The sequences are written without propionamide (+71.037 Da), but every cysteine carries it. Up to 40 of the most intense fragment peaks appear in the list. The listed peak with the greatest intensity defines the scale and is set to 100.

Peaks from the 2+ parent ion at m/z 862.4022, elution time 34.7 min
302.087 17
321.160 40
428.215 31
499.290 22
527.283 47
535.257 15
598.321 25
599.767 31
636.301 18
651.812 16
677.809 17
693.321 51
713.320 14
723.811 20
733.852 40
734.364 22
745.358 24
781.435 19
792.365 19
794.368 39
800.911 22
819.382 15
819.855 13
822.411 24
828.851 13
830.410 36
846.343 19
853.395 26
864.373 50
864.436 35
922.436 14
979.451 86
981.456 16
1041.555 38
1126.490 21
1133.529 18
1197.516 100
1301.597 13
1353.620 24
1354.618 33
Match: AADIGVAM[+15.9949]GQTGTDVCK
Probability correct: 0.99
Precursor mass error: -1.1 ppm; Share of listed intensity explained: 62%; Source protein: Calcium-transporting ATPase type 2C member 1 (ATP2C1, P98194); Location: 654-670; Observed mass: 1722.790 Da
Peaks accounted for: 321.160 is y2, 428.215 is b5, 499.290 is a6, 527.283 is b6, 535.257 is y4, 598.321 is b7, 636.301 is y5, 693.321 is y6, 733.852 is y14++, 745.358 is b8, 794.368 is y7, 830.410 is precursor-CH4SO++, 853.395 is precursor-H2O++, 922.436 is y8, 979.451 is y9, 1126.490 is y10, 1133.529 is y11-CH4SO, 1197.516 is y11, 1353.620 is y13, 1354.618 is y13 13C

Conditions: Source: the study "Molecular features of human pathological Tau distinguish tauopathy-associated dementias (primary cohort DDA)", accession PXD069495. organism=Homo sapiens. The protease used was trypsin. The data come from timsTOF Pro.